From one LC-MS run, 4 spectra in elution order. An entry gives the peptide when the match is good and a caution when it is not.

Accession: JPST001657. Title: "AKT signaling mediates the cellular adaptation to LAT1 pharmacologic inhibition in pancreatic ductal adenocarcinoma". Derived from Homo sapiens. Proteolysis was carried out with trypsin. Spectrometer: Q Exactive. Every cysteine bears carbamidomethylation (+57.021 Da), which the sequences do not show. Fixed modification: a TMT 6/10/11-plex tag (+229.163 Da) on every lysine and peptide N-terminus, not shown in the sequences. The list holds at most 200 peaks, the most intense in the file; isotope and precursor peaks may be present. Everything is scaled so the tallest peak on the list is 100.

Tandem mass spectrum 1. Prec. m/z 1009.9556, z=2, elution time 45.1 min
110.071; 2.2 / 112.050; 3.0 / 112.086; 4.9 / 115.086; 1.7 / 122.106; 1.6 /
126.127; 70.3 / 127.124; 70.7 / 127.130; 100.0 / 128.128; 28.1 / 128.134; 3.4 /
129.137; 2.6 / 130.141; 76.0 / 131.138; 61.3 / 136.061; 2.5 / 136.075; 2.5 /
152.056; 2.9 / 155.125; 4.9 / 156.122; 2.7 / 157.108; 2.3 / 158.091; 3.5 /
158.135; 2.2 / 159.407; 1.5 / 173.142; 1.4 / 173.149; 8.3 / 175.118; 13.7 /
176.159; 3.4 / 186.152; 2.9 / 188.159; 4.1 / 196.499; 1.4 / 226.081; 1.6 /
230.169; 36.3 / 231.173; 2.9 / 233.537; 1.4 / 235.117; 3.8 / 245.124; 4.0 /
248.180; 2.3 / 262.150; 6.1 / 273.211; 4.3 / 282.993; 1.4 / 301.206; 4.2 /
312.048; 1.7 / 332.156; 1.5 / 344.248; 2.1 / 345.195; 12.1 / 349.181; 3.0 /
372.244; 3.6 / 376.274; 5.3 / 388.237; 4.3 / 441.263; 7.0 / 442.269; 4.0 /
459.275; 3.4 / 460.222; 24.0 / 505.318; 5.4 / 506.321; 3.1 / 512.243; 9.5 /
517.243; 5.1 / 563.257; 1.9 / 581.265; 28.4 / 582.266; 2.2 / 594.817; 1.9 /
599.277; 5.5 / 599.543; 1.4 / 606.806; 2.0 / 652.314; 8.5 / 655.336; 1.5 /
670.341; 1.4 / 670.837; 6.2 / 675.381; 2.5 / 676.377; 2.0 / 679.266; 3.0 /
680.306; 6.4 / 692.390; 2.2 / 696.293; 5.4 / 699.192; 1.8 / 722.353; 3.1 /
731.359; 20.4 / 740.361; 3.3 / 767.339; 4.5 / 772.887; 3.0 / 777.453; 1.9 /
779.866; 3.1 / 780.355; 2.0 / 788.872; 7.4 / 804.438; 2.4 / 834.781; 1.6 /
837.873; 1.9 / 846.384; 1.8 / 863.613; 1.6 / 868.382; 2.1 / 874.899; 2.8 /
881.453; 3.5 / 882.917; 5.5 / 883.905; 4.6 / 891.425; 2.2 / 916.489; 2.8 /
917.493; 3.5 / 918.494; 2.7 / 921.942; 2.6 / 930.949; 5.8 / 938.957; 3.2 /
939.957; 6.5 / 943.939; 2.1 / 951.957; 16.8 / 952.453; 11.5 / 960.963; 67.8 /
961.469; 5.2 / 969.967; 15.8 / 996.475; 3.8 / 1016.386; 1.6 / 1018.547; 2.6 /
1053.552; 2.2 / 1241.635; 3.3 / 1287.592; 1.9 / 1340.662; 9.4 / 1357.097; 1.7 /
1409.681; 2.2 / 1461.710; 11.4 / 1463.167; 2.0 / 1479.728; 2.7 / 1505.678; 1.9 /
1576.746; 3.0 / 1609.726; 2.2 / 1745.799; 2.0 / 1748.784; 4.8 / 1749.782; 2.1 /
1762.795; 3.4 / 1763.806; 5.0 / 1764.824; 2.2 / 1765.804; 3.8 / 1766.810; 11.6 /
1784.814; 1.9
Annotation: 175.118 [y1 +R], 262.150 [y2 +S], 349.181 [y3 +S], 512.243 [y4 +Y], 780.355 [y11++], 345.195 [b1 +D], 460.222 [b2 +D], 517.243 [b3 +G], 680.306 [b4 +Y], 767.339 [b5 +S], 868.382 [b6 +T], 1340.662 [b8 +KD], 670.837 [b8++], 157.108 [y1-H2O], 158.091 [y1-NH3], 245.124 [y2-NH3], 332.156 [y3-NH3], 581.265 [y5-H3PO4], 696.293 [y6-H3PO4], 1053.552 [y7-H3PO4], 1241.635 [y9-H3PO4], 1461.710 [y11-H3PO4], 731.359 [y11-H3PO4++], 1576.746 [y12-H3PO4], 788.872 [y12-H3PO4++], 1409.681 [b9-H3PO4], 652.314 [a4], 960.963 [precursor-H3PO4++], 112.086 [Imm-R-NH3], 136.075 [Imm-Y], 230.169 [whole tag], 126.127 [tag reporter], 127.124 [tag reporter], 127.130 [tag reporter], 128.128 [tag reporter], 128.134 [tag reporter], 129.137 [tag reporter], 130.141 [tag reporter], 131.138 [tag reporter], 231.173 [whole tag 13C], 582.266 [y5-H3PO4 13C], 961.469 [precursor-H3PO4++ 13C]
Assignment: DDGYSTKDS[Phospho]YSSR 99%
Formula: C76[13C]8H130N19[15N]2O34P
Intensity explained: 71%

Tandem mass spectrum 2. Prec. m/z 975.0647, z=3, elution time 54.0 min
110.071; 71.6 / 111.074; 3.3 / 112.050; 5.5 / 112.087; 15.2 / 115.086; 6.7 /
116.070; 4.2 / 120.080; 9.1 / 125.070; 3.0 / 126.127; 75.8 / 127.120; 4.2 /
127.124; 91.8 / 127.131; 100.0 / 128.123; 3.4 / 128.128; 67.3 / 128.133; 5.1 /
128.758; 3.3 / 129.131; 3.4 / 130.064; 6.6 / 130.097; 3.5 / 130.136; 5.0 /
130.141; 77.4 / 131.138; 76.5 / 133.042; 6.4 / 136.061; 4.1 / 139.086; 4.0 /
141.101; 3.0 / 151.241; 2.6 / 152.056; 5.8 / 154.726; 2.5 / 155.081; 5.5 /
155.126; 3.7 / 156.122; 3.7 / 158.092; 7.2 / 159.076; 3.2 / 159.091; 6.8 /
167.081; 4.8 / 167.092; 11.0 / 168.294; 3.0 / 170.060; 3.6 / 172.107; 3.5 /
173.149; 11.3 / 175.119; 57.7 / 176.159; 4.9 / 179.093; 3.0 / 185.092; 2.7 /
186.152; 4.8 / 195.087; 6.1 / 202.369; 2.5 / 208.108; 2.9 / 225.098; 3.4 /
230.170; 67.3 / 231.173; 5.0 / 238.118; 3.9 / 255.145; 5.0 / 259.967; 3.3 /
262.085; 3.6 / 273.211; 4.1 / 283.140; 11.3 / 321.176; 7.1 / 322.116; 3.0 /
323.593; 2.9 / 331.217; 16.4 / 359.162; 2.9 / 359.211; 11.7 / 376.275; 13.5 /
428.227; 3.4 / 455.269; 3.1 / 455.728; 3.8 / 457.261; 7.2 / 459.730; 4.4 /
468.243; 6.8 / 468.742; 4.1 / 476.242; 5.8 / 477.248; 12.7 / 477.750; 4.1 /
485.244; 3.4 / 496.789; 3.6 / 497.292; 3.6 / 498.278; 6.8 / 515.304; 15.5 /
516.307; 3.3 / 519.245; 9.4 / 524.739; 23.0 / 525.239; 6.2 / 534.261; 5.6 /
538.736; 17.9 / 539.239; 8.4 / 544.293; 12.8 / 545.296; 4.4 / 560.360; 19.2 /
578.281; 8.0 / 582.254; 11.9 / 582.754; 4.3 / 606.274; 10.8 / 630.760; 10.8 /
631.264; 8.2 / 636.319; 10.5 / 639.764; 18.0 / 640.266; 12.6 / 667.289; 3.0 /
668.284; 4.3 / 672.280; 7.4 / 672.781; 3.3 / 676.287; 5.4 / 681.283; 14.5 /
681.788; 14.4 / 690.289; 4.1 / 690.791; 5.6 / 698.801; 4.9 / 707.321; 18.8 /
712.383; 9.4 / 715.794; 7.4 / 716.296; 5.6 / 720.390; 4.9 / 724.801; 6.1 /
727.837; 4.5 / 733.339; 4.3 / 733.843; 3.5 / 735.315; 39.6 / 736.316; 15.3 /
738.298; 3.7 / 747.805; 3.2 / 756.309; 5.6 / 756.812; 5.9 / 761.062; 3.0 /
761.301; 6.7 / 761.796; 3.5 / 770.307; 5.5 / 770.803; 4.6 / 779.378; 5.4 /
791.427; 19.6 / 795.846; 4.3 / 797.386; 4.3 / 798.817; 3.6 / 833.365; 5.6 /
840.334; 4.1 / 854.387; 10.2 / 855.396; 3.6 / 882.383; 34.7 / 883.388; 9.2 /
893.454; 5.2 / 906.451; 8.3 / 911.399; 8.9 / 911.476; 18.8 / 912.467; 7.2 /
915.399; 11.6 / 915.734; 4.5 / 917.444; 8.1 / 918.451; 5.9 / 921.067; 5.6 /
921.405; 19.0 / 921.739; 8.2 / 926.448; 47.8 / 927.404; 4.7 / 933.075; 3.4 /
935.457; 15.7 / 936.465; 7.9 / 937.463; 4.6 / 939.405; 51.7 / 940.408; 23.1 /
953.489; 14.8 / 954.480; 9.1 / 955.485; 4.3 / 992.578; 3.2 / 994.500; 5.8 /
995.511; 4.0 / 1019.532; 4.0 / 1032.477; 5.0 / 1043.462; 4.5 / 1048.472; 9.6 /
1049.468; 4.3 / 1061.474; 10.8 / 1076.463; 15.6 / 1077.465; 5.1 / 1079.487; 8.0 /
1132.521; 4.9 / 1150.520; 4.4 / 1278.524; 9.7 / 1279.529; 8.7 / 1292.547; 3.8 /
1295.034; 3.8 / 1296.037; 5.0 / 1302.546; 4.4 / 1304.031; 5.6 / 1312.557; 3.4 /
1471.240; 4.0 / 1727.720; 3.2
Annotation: 175.119 [y1 +R], 331.217 [y2 +R], 515.304 [y4 +PS], 359.211 [b1 +E], 519.245 [b2 +C], 606.274 [b3 +S], 735.315 [b4 +E], 882.383 [b5 +F], 939.405 [b6 +G], 1076.463 [b7 +H], 538.736 [b7++], 582.254 [b8++ +S], 1278.524 [b9 +D], 639.764 [b9++], 690.289 [b10++ +T], 770.307 [b11++ +C], 158.092 [y1-NH3], 497.292 [y4-H2O], 498.278 [y4-NH3], 953.489 [y9-H3PO4], 477.248 [y9-H3PO4++], 630.760 [b9-H2O++], 681.283 [b10-H2O++], 761.301 [b11-H2O++], 578.281 [a3], 707.321 [a4], 854.387 [a5], 1048.472 [a7], 155.081 [int(PG)], 167.081 [int(PS-H2O)], 167.092 [int(GH-CO)], 185.092 [int(PS)], 195.087 [int(GH)], 225.098 [int(HS)], 262.085 [int(TC)], 283.140 [int(PGQ)], 110.071 [Imm-H], 112.087 [Imm-R-NH3], 120.080 [Imm-F], 133.042 [Imm-C(cam)], 159.091 [Imm-W], 230.170 [whole tag], 126.127 [tag reporter], 127.120 [tag reporter], 127.124 [tag reporter], 127.131 [tag reporter], 128.123 [tag reporter], 128.128 [tag reporter], 128.133 [tag reporter], 129.131 [tag reporter], 130.136 [tag reporter], 130.141 [tag reporter], 131.138 [tag reporter], 111.074 [Imm-H 13C], 231.173 [whole tag 13C], 477.750 [y9-H3PO4++ 13C], 516.307 [y4 13C], 539.239 [b7++ 13C], 582.754 [b8++ 13C], 631.264 [b9-H2O++ 13C], 640.266 [b9++ 13C], 681.788 [b10-H2O++ 13C], 690.791 [b10++ 13C], 736.316 [b4 13C], 761.796 [b11-H2O++ 13C], 770.803 [b11++ 13C], 855.396 [a5 13C], 883.388 [b5 13C], 940.408 [b6 13C], 1049.468 [a7 13C], 1077.465 [b7 13C], 1279.529 [b9 13C]
Assignment: ECSEFGHSDTCWM[Oxidation]PGQSS[Phospho]PSRR 70% or ECSEFGHSDTCWM[Oxidation]PGQS[Phospho]SPSRR 25%
The peaks do not settle the modification site.
Protein's organism: Homo sapiens

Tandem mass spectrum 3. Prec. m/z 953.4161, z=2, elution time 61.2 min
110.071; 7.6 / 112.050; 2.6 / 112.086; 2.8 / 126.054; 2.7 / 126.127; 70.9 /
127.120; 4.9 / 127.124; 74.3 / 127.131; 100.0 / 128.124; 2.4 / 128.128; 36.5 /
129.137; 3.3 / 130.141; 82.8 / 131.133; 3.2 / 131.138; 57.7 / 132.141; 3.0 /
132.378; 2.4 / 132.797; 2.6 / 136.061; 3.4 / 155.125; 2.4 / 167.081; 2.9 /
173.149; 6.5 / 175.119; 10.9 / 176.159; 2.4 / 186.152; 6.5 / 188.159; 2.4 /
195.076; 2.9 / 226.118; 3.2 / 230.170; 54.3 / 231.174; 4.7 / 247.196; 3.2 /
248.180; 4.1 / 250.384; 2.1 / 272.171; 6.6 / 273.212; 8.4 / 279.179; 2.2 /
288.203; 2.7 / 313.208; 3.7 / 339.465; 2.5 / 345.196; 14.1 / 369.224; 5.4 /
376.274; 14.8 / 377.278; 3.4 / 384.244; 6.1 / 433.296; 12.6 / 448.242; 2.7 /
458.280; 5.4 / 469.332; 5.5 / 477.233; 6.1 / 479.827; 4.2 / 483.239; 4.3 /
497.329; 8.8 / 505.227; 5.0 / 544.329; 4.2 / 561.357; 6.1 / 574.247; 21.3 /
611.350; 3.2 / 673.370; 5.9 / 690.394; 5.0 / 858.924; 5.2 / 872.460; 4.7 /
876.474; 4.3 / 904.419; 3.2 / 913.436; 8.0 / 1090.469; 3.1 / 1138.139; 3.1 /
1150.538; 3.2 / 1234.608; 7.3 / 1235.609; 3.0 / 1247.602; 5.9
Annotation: 376.274 [y1 +K], 433.296 [y2 +G], 561.357 [y3 +Q], 690.394 [y4 +E], 876.474 [y5 +W], 1234.608 [y8 +PTC], 345.196 [b1 +D], 505.227 [b2 +C], 544.329 [y3-NH3], 673.370 [y4-NH3], 574.247 [b3-H3PO4], 477.233 [a2], 904.419 [precursor-H3PO4++], 230.170 [whole tag], 126.127 [tag reporter], 127.120 [tag reporter], 127.124 [tag reporter], 127.131 [tag reporter], 128.124 [tag reporter], 128.128 [tag reporter], 129.137 [tag reporter], 130.141 [tag reporter], 131.133 [tag reporter], 131.138 [tag reporter], 132.141 [tag reporter 13C], 231.174 [whole tag 13C], 377.278 [y1 13C], 1235.609 [y8 13C]
Assignment: DCS[Phospho]PTCWEQGK 99%
Formula: C71[13C]8H123N18[15N]2O28PS2
Intensity explained: 77%
Protein's organism: Homo sapiens

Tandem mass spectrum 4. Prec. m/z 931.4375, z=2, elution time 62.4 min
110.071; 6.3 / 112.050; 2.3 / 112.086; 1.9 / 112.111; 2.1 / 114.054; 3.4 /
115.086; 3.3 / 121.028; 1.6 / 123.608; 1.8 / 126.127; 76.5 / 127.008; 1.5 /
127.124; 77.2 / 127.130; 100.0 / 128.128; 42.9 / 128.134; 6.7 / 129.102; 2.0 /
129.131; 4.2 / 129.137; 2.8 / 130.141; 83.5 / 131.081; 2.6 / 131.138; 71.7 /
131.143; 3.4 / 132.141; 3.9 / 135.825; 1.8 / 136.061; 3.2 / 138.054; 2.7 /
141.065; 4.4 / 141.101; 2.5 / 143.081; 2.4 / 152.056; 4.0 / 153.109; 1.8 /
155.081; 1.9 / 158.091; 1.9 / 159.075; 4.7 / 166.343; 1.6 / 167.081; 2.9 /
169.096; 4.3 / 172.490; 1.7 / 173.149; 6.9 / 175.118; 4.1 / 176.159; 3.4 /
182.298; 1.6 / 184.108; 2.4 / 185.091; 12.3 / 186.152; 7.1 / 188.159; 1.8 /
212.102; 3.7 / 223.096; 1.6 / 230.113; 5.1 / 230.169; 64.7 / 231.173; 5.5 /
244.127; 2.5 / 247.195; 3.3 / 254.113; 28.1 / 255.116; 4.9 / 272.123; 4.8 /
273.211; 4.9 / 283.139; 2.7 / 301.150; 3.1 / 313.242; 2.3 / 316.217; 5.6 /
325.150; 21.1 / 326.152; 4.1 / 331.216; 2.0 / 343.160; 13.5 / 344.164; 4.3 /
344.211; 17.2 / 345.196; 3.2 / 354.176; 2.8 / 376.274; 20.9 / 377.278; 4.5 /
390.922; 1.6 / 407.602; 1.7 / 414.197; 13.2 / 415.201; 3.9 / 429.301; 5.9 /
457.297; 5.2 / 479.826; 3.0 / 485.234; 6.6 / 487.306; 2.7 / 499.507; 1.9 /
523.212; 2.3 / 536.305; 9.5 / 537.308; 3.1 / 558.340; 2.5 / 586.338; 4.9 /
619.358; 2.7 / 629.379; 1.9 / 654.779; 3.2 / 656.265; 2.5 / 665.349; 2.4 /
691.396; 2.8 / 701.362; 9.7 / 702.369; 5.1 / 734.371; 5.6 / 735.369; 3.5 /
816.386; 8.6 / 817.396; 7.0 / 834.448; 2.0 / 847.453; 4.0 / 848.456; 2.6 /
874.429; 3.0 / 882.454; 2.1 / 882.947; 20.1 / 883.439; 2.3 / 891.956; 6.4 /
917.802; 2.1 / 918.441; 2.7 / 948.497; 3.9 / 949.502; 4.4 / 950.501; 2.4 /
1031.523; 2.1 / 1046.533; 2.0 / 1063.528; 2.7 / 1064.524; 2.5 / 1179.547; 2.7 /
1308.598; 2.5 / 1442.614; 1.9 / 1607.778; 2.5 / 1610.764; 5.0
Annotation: 376.274 [y1 +K], 536.305 [y2 +C], 665.349 [y3 +E], 344.211 [b1 +N], 457.297 [b2 +L], 586.338 [b3 +E], 701.362 [b4 +D], 816.386 [b5 +D], 734.371 [y4-H3PO4], 847.453 [y5-H3PO4], 948.497 [y6-H3PO4], 1063.528 [y7-H3PO4], 316.217 [a1], 429.301 [a2], 558.340 [a3], 882.454 [precursor-H3PO4++], 230.169 [whole tag], 126.127 [tag reporter], 127.124 [tag reporter], 127.130 [tag reporter], 128.128 [tag reporter], 128.134 [tag reporter], 129.131 [tag reporter], 129.137 [tag reporter], 130.141 [tag reporter], 131.138 [tag reporter], 131.143 [tag reporter], 132.141 [tag reporter 13C], 231.173 [whole tag 13C], 377.278 [y1 13C], 537.308 [y2 13C], 702.369 [b4 13C], 735.369 [y4-H3PO4 13C], 817.396 [b5 13C], 848.456 [y5-H3PO4 13C], 949.502 [y6-H3PO4 13C], 950.501 [y6-H3PO4 13C2], 1064.524 [y7-H3PO4 13C]
Assignment: NLEDDTLS[Phospho]ECK 95%
Formula: C68[13C]8H127N16[15N]2O31PS
Intensity explained: 67%
Protein's organism: Homo sapiens